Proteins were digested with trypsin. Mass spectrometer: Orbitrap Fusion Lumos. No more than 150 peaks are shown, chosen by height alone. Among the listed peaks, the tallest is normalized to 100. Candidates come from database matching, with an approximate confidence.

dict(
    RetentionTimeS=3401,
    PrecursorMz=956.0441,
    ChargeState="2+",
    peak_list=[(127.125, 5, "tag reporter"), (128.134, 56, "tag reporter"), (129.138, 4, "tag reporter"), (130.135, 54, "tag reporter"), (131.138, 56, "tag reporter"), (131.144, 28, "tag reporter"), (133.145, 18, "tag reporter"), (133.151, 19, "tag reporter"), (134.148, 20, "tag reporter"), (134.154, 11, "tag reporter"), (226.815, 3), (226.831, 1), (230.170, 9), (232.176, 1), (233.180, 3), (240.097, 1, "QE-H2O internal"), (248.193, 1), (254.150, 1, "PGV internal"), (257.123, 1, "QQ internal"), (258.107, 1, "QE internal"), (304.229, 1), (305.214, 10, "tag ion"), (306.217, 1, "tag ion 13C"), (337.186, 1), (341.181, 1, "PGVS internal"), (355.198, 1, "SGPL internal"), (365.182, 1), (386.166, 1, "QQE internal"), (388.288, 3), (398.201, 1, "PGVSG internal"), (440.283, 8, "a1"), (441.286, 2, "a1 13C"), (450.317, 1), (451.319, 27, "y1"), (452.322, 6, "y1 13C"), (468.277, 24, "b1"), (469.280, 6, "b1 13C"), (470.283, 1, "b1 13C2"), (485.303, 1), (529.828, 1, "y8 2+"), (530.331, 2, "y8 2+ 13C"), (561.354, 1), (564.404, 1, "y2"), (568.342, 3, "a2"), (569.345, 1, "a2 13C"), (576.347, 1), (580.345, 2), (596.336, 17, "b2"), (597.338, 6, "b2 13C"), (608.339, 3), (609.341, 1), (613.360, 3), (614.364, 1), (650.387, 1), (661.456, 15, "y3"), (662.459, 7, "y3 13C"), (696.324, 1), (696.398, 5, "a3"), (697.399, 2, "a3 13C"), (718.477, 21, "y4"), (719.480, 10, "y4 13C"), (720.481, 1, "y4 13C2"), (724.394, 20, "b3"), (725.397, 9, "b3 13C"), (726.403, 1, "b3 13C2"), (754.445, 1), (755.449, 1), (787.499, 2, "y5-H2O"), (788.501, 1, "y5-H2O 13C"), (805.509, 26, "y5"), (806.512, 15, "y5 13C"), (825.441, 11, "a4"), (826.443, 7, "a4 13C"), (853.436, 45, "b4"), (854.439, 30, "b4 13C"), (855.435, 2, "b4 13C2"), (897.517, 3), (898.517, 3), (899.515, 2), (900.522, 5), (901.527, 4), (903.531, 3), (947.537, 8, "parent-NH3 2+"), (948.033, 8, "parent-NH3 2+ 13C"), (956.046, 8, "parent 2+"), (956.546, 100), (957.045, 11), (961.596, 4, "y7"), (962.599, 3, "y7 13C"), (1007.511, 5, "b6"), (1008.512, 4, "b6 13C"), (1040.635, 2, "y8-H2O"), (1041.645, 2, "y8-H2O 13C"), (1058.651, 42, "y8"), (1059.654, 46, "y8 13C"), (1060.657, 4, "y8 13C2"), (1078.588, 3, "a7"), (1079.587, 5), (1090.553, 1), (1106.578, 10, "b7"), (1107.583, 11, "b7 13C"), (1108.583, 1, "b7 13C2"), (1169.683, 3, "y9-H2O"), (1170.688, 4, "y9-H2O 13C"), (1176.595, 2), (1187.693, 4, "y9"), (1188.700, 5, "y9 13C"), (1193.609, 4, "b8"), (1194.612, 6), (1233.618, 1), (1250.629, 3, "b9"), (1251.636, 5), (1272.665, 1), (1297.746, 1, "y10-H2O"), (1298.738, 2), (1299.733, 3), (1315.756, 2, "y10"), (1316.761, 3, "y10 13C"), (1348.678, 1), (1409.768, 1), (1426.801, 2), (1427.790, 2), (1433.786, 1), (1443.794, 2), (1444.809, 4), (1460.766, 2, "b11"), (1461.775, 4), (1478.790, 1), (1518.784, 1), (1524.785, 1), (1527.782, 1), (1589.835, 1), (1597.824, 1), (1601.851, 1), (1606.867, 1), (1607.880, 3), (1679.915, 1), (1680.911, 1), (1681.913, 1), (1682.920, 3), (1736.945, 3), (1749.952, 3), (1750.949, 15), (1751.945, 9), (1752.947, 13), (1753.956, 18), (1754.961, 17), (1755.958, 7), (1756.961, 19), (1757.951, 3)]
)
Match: (+304.21)-YQQEPGVSGPLK(+304.21) (99%)
Theoretical neutral mass: 1910.0759 Da
Error: -1.2 ppm
Cleavages seen: 11 of 11
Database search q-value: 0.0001
Neutral mass: 1910.074 Da